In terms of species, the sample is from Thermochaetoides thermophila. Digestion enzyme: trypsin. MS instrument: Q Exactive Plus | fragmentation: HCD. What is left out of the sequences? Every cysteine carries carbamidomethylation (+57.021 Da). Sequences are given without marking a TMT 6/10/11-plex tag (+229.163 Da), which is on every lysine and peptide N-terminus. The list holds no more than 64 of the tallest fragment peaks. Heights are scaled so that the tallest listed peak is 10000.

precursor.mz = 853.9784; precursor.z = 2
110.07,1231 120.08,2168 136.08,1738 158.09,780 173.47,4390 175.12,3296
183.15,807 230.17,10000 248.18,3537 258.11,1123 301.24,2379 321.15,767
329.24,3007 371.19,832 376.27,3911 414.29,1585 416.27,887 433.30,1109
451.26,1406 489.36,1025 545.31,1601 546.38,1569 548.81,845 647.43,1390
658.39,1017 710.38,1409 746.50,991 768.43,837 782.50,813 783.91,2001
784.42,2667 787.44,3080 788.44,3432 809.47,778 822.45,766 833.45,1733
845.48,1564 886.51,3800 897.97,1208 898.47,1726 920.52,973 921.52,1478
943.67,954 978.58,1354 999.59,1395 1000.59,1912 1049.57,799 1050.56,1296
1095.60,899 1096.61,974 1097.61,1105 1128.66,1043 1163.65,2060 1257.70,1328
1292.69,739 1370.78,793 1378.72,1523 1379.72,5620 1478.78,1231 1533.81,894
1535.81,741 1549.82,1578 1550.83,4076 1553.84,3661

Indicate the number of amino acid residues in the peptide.
12 residues in total.

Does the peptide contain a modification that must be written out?
No, none to report.

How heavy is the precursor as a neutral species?
Neutral mass: 1705.942 Da; formula: (m/z − 1.00728) × 2.

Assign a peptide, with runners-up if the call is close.
VSELEVIQELYR
Reliability: 99%
Could also be: -

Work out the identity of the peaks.
  136.08 Y immonium
  158.09 y1-NH3
  175.12 y1
  230.17 whole tag
  301.24 a1
  321.15 y2-NH3
  329.24 b1
  371.19 int IQE
  416.27 b2
  451.26 y3
  545.31 b3
  658.39 b4
  787.44 b5
  886.51 b6
  920.52 y7
  999.59 b7
  1049.57 y8
  1378.72 y11